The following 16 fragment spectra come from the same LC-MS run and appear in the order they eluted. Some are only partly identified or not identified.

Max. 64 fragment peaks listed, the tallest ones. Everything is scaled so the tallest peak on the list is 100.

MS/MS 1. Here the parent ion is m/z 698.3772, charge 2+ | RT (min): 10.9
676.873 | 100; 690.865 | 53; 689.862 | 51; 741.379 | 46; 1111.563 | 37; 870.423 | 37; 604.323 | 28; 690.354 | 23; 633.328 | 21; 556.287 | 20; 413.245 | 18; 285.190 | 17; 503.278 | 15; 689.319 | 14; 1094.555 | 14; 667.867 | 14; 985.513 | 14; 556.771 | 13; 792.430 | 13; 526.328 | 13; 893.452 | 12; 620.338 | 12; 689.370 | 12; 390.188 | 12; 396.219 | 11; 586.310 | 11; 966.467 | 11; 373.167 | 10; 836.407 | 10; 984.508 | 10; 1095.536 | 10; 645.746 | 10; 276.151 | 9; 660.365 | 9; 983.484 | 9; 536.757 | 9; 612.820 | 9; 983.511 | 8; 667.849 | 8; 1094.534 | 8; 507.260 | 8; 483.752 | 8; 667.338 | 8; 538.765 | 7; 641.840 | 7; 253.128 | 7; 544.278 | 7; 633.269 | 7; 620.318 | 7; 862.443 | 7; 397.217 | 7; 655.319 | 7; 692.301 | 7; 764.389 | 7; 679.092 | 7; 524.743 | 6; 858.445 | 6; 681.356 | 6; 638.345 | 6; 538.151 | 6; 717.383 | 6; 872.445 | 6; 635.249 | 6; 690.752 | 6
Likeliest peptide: LK(+43.01)QIEHTLNEK [0.70]; alternatively (+43.01)-LKQIEHTLNEK [0.20]
Localization is not certain.
Interpreted peaks under the best match: 276.15 (y2); 285.19 (b2); 373.17 (y3-NH3); 390.19 (y3); 396.22 (b3-NH3); 413.25 (b3); 483.75 (y8-NH3 2+); 503.28 (y4); 526.33 (b4); 556.29 (y9 2+); 586.31 (y5-H2O); 604.32 (y5); 633.33 (y10-NH3 2+); 638.35 (b5-NH3); 641.84 (y10 2+); 689.37 (precursor-H2O 2+); 689.86 (precursor-NH3 2+); 741.38 (y6); 792.43 (b6); 870.42 (y7); 966.47 (y8-NH3); 983.51 (y8); 984.51 (y8 iso1); 1094.56 (y9-NH3); 1111.56 (y9)

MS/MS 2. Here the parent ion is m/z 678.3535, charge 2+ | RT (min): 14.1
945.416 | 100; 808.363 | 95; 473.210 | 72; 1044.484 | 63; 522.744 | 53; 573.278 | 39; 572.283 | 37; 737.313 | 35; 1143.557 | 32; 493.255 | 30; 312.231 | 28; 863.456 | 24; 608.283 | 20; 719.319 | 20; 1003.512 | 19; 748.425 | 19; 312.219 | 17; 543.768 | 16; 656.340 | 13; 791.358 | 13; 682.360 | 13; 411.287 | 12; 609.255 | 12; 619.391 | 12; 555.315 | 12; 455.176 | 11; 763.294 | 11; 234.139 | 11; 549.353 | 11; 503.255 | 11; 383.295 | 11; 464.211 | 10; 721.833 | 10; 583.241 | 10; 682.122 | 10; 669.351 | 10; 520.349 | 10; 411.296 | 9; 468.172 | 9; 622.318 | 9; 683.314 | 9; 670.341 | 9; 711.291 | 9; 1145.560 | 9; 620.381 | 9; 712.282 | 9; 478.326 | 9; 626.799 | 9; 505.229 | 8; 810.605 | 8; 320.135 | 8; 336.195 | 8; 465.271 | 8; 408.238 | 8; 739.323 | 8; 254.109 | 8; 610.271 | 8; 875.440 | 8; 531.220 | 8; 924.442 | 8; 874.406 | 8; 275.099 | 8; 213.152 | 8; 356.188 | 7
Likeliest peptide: LVVVHAEDGTTSK [0.99]
Interpreted peaks: 234.14 (y2); 312.23 (b3); 411.30 (b4); 464.21 (y9-H2O 2+); 473.21 (y9 2+); 493.26 (y5); 522.74 (y10 2+); 572.28 (y11 2+); 608.28 (y6); 619.39 (b6); 669.35 (precursor-H2O 2+); 719.32 (y7-H2O); 737.31 (y7); 748.43 (b7); 808.36 (y8); 863.46 (b8); 945.42 (y9); 1003.51 (b10-H2O); 1044.48 (y10); 1143.56 (y11)

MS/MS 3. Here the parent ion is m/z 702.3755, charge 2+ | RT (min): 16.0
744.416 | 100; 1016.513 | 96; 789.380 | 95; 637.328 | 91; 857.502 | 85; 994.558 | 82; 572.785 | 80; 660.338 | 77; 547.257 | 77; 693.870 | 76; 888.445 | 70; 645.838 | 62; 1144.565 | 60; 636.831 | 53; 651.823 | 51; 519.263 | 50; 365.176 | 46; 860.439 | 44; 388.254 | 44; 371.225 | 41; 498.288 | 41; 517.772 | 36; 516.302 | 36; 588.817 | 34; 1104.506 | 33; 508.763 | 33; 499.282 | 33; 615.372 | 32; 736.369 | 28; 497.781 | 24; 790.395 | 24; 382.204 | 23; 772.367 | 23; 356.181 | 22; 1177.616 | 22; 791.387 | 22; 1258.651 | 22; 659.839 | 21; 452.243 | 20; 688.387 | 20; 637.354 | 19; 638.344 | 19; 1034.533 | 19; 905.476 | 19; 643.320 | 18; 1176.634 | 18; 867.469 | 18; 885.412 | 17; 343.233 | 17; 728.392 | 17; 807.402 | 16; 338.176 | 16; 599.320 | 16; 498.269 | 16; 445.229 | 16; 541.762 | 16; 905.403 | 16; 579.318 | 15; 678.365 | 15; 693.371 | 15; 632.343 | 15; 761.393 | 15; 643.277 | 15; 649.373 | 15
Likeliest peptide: LNQ(-17.03)AHLEVQQLK [0.65]; alternatively LN(-17.03)QAHLEVQQLK [0.05]
Localization is not certain.
Interpreted peaks under the best match: 371.23 (y3-NH3); 388.25 (y3); 497.78 (y8 2+); 499.28 (y4-NH3); 508.76 (b9 2+); 516.30 (y4); 519.26 (a5); 547.26 (b5); 572.79 (b10 2+); 588.82 (y10 2+); 615.37 (y5); 632.34 (a6); 636.83 (y11-H2O 2+); 637.33 (y11-NH3 2+); 643.32 (b6-NH3); 645.84 (y11 2+); 660.34 (b6); 693.37 (precursor-H2O 2+); 693.87 (precursor-NH3 2+); 744.42 (y6); 772.37 (b7-NH3); 789.38 (b7); 857.50 (y7); 888.45 (b8); 994.56 (y8); 1016.51 (b9); 1144.57 (b10); 1176.63 (y10)

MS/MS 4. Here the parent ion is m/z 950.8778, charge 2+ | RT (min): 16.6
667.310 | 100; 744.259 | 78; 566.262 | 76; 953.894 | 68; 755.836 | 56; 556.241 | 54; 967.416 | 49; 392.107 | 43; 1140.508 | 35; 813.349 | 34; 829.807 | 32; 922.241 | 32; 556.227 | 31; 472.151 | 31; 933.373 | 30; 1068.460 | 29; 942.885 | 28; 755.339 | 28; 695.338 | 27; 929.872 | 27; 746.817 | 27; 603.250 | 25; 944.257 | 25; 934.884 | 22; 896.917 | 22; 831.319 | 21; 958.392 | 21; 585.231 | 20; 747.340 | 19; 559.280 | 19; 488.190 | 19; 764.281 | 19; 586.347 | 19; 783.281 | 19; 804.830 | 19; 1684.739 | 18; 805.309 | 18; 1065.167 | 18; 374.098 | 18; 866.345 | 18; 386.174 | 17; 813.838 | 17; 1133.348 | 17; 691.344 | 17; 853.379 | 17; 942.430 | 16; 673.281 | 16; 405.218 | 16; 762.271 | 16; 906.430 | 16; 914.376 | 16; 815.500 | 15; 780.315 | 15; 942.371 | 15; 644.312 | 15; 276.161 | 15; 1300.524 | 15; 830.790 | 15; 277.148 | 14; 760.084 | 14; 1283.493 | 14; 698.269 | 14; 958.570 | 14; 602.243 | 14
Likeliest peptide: EM(+15.99)DPIC(+57.02)ATNGQ(+0.98)TYNNR [0.55]; alternatively EM(+15.99)DPIC(+57.02)ATN(+0.98)GQTYNNR [0.40]
Localization is not certain.
Interpreted peaks under the best match: 374.10 (b3-H2O); 386.17 (y3-NH3); 392.11 (b3); 566.26 (y4); 602.24 (b5); 667.31 (y5); 744.26 (b6-H2O); 746.82 (y13-NH3 2+); 755.34 (y13 2+); 762.27 (b6); 853.38 (y7); 942.37 (precursor-NH3 2+); 967.42 (y8); 1068.46 (y9)

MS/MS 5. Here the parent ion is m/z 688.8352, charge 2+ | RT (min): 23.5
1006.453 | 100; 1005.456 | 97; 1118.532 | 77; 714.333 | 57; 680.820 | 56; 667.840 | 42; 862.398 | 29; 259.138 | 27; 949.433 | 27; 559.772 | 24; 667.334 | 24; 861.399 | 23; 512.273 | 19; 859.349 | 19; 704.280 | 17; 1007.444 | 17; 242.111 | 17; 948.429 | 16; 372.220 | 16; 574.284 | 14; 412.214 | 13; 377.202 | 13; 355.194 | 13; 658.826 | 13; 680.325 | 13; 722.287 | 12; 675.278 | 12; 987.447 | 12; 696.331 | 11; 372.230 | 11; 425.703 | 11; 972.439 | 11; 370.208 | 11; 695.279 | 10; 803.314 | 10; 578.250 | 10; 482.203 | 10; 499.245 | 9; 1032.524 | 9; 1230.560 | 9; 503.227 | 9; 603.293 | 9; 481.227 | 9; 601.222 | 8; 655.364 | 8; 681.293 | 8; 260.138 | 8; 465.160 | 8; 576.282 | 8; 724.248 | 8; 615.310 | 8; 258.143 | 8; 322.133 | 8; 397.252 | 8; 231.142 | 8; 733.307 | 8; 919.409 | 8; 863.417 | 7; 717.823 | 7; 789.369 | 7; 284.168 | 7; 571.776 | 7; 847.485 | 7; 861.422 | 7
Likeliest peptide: SK(+43.01)LGSFSDDLHK [0.90]
Interpreted peaks: 231.14 (a2); 242.11 (b2-NH3); 258.14 (int. LGS); 259.14 (b2); 284.17 (y2); 322.13 (int. SFS); 355.19 (b3-NH3); 372.22 (b3); 397.25 (y3); 412.21 (b4-NH3); 482.20 (b9-NH3 2+); 499.25 (b5-NH3); 503.23 (y9 2+); 512.27 (y4); 559.77 (y10 2+); 680.33 (precursor-NH3 2+); 696.33 (y6-H2O); 714.33 (y6); 861.40 (y7); 948.43 (y8); 987.45 (y9-H2O); 1005.46 (y9); 1006.45 (y9 iso1); 1118.53 (y10); 1230.56 (b11)

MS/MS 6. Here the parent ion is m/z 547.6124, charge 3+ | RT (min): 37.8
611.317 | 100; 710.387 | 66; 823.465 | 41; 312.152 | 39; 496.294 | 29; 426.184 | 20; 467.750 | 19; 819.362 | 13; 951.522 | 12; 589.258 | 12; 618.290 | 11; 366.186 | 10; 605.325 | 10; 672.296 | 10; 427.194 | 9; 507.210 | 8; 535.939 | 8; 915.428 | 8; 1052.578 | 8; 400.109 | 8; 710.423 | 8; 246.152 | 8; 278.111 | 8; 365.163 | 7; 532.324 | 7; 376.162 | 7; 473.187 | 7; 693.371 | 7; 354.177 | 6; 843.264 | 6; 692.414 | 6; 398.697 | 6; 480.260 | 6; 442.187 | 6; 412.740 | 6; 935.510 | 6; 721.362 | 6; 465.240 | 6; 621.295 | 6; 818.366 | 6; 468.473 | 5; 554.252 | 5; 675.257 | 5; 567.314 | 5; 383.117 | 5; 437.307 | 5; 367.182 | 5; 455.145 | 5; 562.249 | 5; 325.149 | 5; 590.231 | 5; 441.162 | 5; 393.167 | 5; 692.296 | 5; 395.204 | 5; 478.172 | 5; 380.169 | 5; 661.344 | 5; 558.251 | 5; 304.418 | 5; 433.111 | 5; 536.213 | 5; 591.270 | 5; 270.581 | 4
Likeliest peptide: T(-18.01)EVNYTQLVDLHAR [0.50]; alternatively TE(-18.01)VNYTQLVDLHAR [0.30]; alternatively TEVNYT(-18.01)QLVDLHAR [0.05]
Localization is not certain.
Interpreted peaks under the best match: 246.15 (y2); 278.11 (int. NY); 312.15 (b3); 366.19 (y3-NH3); 465.24 (int. VDLH); 467.75 (y8-NH3 2+); 496.29 (y4); 589.26 (b5); 611.32 (y5); 672.30 (b6-H2O); 693.37 (y6-NH3); 710.39 (y6); 818.37 (b7); 823.47 (y7); 951.52 (y8); 1052.58 (y9)

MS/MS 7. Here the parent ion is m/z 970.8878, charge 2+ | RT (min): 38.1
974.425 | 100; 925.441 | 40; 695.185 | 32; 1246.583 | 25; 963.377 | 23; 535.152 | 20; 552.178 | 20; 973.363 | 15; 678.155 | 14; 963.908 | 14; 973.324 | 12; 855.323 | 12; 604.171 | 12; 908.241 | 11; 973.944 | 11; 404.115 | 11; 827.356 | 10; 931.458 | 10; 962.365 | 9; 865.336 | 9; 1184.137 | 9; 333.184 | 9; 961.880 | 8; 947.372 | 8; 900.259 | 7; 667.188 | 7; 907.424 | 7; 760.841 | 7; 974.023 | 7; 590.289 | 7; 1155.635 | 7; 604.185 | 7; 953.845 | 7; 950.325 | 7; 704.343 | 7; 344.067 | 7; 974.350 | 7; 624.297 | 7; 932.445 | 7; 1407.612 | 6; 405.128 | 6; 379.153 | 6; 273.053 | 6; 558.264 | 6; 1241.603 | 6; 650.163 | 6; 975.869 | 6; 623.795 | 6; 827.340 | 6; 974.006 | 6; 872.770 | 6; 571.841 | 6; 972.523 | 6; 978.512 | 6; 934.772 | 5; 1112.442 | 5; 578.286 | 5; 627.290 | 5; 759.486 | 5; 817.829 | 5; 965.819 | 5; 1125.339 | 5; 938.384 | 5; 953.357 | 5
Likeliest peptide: C(+57.02)ENMC(+57.02)PSMNLFSHGTR [0.80]
Interpreted peaks: 333.18 (y3); 404.12 (b3); 535.15 (b4); 623.80 (y11 2+); 624.30 (y11 2+ iso1); 667.19 (a5); 678.16 (b5-NH3); 695.19 (b5); 704.34 (y6); 817.83 (y14-NH3 2+); 931.46 (y8); 961.88 (precursor-H2O 2+); 962.37 (precursor-NH3 2+); 1246.58 (y11)

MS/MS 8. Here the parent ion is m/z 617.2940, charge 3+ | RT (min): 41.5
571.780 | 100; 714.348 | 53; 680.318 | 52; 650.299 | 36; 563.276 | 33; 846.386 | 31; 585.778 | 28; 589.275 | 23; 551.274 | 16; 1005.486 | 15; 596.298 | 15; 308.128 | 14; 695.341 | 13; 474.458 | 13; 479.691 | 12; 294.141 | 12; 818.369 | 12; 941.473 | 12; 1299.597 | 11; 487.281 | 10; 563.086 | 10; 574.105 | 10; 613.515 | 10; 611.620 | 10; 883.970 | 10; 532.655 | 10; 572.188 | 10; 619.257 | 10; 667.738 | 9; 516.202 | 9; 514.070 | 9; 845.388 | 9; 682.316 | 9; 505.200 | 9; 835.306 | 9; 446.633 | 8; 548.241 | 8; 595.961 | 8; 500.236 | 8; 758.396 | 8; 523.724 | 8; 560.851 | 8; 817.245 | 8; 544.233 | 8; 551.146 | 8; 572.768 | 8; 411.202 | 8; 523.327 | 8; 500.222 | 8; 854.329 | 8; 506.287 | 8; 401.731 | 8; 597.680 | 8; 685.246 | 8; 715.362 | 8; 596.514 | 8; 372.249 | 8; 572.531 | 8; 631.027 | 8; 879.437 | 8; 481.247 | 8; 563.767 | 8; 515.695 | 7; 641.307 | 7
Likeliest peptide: TIRPMDMET(-18.01)IEASVM(+15.99)K [0.25]; alternatively TIRPMDME(-18.01)TIEASVM(+15.99)K [0.15]
Localization is not certain.
Interpreted peaks under the best match: 294.14 (y2); 487.28 (y5-CH4SO); 500.22 (int. RPMD); 551.27 (y5); 585.78 (b10 2+); 595.96 (precursor-CH4SO 3+); 596.30 (precursor-CH4SO 3+ iso1); 611.62 (precursor-NH3 3+); 650.30 (b11 2+); 680.32 (y6); 714.35 (b6); 818.37 (y14 2+); 845.39 (b7); 1005.49 (y9); 1299.60 (b11)

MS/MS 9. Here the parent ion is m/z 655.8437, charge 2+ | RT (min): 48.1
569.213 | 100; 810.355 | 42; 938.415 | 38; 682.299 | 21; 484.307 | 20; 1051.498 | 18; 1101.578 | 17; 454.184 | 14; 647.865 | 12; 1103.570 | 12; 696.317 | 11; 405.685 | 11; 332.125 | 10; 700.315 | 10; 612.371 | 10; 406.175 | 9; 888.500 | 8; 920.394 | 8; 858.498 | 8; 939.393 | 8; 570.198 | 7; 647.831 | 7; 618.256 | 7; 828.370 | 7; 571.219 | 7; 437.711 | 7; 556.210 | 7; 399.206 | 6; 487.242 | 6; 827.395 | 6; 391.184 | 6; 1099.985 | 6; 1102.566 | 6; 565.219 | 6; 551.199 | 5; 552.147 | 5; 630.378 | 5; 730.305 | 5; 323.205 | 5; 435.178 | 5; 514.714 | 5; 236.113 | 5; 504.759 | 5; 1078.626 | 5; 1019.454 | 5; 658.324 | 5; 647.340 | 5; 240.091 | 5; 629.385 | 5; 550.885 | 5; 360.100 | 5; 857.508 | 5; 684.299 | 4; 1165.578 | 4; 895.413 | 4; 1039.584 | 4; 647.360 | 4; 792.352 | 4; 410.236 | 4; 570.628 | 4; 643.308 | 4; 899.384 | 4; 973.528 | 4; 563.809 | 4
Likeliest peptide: no peptide assigned

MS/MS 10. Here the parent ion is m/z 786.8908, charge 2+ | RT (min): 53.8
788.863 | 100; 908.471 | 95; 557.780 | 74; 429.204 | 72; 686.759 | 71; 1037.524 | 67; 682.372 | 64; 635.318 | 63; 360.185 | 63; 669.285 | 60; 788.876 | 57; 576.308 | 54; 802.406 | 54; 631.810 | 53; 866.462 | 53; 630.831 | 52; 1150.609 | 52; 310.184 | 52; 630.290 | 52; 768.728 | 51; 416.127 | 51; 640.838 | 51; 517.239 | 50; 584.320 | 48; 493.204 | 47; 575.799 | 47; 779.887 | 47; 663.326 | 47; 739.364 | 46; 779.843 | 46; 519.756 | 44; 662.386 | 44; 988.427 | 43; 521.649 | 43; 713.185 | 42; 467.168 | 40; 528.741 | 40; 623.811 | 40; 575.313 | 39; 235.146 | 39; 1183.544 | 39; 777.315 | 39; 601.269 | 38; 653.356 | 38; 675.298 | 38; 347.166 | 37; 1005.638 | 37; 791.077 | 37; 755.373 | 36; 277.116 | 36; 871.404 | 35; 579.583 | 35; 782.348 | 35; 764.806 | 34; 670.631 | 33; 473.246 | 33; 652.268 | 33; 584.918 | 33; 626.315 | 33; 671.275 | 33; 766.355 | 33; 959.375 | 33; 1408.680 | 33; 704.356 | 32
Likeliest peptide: IENISHLTELQEF [0.70]
Interpreted peaks: 277.12 (y2-H2O); 575.80 (b10 2+); 630.83 (b11-H2O 2+); 704.36 (b12 2+); 766.36 (y6); 908.47 (b8); 1037.52 (b9); 1150.61 (b10)

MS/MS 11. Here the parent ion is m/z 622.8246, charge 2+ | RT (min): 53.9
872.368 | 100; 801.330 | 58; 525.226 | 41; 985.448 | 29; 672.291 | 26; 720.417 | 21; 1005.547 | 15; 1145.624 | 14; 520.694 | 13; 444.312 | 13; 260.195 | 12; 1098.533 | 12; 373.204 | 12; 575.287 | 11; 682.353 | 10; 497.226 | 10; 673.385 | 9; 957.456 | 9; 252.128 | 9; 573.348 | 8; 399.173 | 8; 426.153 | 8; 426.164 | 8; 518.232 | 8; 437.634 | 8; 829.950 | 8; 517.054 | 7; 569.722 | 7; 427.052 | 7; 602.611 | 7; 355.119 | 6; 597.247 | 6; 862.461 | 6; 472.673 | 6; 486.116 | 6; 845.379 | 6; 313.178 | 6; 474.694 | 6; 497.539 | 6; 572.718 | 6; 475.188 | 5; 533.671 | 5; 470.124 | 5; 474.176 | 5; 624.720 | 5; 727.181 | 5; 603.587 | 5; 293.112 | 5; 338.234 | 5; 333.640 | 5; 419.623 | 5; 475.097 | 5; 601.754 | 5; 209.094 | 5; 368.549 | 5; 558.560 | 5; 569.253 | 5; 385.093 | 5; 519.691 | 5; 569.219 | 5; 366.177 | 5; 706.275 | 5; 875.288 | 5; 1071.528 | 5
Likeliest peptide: QE(-18.01)DAVFEAILK [0.85]
Interpreted peaks: 260.20 (y2); 355.12 (b3); 426.15 (b4); 444.31 (y4); 497.23 (a5); 525.23 (b5); 573.35 (y5); 672.29 (b6); 720.42 (y6); 801.33 (b7); 872.37 (b8); 957.46 (a9); 985.45 (b9); 1005.55 (y9); 1098.53 (b10)

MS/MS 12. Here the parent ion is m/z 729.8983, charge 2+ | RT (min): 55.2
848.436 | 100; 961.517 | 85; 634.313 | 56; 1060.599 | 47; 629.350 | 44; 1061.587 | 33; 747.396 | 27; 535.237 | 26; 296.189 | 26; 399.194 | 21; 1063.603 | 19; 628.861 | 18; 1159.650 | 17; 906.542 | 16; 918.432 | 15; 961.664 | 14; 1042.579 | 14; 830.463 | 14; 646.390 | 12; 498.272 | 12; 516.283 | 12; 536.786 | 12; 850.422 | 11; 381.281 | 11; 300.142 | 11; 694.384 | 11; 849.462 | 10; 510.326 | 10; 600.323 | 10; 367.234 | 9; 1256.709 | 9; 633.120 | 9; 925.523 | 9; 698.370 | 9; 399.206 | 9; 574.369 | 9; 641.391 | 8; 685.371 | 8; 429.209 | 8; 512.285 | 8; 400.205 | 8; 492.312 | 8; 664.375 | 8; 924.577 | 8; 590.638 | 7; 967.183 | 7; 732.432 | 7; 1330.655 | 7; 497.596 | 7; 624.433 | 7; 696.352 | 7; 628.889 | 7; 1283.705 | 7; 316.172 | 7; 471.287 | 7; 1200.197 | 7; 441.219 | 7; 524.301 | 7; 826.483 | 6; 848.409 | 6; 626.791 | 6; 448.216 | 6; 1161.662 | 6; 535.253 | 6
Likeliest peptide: MAPVVITLVSDGTR [0.99]
Interpreted peaks: 300.14 (b3); 367.23 (int. APVV); 399.21 (b4); 448.22 (y4); 498.27 (b5); 510.33 (int. PVVIT); 535.25 (y5); 628.86 (y12 2+); 634.31 (y6); 664.38 (y13 2+); 694.38 (b7-H2O); 747.40 (y7); 848.44 (y8); 906.54 (b9-H2O); 961.52 (y9); 1042.58 (y10-H2O); 1060.60 (y10); 1159.65 (y11); 1256.71 (y12)

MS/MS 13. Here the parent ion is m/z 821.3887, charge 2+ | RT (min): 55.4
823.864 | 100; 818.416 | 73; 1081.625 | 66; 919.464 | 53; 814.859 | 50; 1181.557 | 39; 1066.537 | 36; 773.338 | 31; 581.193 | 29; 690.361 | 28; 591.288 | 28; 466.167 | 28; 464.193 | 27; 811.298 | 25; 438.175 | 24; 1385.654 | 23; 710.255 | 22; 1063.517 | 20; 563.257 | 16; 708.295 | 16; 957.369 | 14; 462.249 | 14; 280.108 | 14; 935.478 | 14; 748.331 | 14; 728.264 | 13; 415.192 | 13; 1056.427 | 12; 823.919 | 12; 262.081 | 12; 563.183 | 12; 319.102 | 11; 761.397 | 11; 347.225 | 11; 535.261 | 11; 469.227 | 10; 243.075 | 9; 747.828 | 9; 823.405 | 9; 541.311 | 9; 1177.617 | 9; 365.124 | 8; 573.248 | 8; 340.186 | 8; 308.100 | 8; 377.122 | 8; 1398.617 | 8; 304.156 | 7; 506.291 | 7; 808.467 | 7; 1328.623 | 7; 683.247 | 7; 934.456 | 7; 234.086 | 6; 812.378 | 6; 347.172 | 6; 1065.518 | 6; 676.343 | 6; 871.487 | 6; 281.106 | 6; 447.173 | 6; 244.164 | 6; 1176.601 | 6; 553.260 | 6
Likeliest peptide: C(+57.02)FSALELDEAYVPK [0.70]
Interpreted peaks: 244.16 (y2); 280.11 (a2); 308.10 (b2); 377.12 (b3-H2O); 438.18 (a4); 466.17 (b4); 506.29 (y4); 708.30 (b6); 812.38 (precursor-H2O 2+); 1063.52 (y9); 1176.60 (y10); 1398.62 (b12)

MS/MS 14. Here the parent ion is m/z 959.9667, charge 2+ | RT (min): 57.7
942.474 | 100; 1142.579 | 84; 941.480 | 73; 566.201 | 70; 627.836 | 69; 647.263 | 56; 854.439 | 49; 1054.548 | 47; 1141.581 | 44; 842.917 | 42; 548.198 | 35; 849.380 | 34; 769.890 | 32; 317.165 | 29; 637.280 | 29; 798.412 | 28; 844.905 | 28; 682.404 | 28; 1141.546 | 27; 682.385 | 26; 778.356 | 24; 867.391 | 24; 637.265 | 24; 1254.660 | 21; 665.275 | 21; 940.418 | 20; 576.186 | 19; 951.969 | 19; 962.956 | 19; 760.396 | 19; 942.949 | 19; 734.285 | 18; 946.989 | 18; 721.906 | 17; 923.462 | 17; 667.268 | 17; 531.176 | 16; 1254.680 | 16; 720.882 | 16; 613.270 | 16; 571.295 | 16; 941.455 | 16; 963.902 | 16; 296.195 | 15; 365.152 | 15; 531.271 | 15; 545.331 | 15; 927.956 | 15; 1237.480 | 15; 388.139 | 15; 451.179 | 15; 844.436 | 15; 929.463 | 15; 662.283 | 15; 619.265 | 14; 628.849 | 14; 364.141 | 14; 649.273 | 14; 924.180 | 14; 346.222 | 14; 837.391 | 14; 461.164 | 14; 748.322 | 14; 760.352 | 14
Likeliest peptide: SFEDSVISLSGDHSIIGR [0.99]
Interpreted peaks: 364.14 (b3); 461.16 (b4-H2O); 545.33 (y5); 548.20 (b5-H2O); 566.20 (b5); 571.30 (y11 2+); 627.84 (y12 2+); 637.28 (a6); 647.26 (b6-H2O); 665.28 (b6); 682.40 (y6); 720.88 (y14 2+); 760.35 (b7-H2O); 769.89 (y15-NH3 2+); 778.36 (b7); 842.92 (y16 2+); 854.44 (y8); 923.46 (y9-H2O); 941.48 (y9); 1054.55 (y10); 1141.58 (y11); 1254.68 (y12)

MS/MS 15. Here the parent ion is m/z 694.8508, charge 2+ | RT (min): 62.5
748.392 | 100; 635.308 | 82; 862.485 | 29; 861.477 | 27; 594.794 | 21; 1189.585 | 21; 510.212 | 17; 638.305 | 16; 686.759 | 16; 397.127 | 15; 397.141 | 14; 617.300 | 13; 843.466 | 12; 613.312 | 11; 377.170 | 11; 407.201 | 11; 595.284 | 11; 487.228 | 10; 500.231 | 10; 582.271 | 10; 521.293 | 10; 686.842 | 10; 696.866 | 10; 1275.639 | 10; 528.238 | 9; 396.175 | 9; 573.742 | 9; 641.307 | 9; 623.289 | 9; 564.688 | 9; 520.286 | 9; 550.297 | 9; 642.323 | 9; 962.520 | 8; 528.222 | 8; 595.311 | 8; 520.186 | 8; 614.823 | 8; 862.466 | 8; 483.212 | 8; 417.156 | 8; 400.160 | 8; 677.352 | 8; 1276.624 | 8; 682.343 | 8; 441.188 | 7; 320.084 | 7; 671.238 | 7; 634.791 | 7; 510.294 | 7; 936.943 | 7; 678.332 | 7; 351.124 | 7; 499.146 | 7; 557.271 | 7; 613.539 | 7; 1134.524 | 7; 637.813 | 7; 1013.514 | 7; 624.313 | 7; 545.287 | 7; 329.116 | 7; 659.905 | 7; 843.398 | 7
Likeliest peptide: LSD(-18.01)ETLIDIMTR [0.45]; alternatively LSDE(-18.01)TLIDIMTR [0.30]; alternatively LS(-18.01)DETLIDIMTR [0.10]
Localization is not certain.
Interpreted peaks under the best match: 407.20 (y3); 500.23 (a5); 510.21 (b5-H2O); 520.29 (y4); 528.22 (b5); 594.79 (y10 2+); 613.31 (a6); 617.30 (y5-H2O); 623.29 (b6-H2O); 635.31 (y5); 638.31 (y11 2+); 641.31 (b6); 748.39 (y6); 843.47 (y7-H2O); 861.48 (y7); 862.49 (y7 iso1); 962.52 (y8)

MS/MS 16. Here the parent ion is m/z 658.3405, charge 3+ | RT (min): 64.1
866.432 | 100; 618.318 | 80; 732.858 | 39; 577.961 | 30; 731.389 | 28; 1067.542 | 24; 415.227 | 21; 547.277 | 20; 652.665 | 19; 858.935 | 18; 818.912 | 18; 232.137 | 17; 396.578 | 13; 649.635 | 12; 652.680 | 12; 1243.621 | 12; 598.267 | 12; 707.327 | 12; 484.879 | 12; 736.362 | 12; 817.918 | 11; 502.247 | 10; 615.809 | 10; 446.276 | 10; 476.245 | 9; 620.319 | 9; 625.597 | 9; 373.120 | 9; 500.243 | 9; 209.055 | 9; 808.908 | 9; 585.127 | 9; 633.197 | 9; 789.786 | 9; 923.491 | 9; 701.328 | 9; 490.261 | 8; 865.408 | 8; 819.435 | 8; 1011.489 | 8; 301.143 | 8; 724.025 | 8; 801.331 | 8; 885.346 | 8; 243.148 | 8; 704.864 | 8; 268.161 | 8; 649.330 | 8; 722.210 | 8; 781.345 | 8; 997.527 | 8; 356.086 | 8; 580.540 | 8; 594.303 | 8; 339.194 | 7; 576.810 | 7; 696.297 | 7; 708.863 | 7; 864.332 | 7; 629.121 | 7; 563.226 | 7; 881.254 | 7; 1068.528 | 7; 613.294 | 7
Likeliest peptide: QLPGLFSYAQHIASIDGR [0.90]
Interpreted peaks: 232.14 (y2); 268.16 (int. LPG); 301.14 (y6-NH3 2+); 339.19 (b3); 415.23 (int. PGLF); 547.28 (y5); 577.96 (y16 3+); 613.29 (b11-NH3 2+); 615.81 (y11 2+); 618.32 (y6); 652.67 (precursor-NH3 3+); 704.86 (b13-H2O 2+); 731.39 (y7); 732.86 (y13 2+); 808.91 (y15-H2O 2+); 817.92 (y15 2+); 866.43 (y16 2+); 1067.54 (y10)

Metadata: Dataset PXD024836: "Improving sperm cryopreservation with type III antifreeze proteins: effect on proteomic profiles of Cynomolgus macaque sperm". Sample conditions: organism: Macaca fascicularis; material: sperm. The protease used was trypsin. The data come from timsTOF Pro.